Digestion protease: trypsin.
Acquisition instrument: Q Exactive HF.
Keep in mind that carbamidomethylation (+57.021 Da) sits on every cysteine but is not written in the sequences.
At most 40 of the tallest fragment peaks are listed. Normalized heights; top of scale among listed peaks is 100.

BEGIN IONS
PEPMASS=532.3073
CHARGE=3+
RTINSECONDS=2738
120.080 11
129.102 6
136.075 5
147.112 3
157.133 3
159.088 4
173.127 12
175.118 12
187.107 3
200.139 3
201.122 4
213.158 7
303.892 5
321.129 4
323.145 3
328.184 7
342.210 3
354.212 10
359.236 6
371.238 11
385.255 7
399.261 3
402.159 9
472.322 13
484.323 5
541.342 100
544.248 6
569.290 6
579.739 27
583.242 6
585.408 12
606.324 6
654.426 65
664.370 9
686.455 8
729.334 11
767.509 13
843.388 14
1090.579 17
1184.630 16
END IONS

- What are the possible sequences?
  VLDVTGQDLIGLPVR, 0.99

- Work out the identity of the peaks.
  y1	175.12
y3	371.24
y4	484.32
y5	541.34
y6	654.43
y7	767.51
b2	213.16
b3	328.18
y3-NH3	354.21
internal VT-CO	173.13
internal VT	201.12
internal TGQD	402.16